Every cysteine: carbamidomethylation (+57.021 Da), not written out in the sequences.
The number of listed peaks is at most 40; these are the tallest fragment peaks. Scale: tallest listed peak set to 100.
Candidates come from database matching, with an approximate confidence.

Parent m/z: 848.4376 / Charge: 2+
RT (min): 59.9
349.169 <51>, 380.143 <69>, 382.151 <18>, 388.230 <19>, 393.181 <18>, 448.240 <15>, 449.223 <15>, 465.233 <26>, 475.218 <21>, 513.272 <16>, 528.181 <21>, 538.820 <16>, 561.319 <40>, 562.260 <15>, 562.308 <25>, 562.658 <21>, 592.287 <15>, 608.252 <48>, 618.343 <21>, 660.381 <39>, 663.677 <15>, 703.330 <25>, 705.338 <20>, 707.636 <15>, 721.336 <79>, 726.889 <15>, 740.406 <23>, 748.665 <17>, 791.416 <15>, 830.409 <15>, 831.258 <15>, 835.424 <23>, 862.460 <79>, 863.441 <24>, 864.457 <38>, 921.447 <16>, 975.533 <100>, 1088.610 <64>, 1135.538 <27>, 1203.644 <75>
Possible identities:
* TDYLDLLSDVLVSDK | almost certain, 99%
PTMs: none
Calculated mass: 1694.8614 Da
Error: -0.5 ppm
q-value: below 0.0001
Source protein: M16 family peptidase (CCNA_02661, A0A0H3CB39)
Location: 317-331
Organism: Caulobacter vibrioides
Observed mass: 1694.861 Da
Specificity: one end was not made by the enzyme
Ion assignments: y3 349.169; y4 448.240; y5 561.319; y6 660.381; y8 862.460; y9 975.533; y10 1088.610; y11 1203.644; y13^2+ 740.406; b3 380.143; b5 608.252; b6 721.336; b8 921.447; b10 1135.538; b4-18 475.218; b6-18 703.330

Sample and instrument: The biological source of the sample is Caulobacter vibrioides NA1000. Sample conditions: strain: NA1000; medium: PYE. The protein sample was treated with trypsin for digestion. The data come from timsTOF Pro.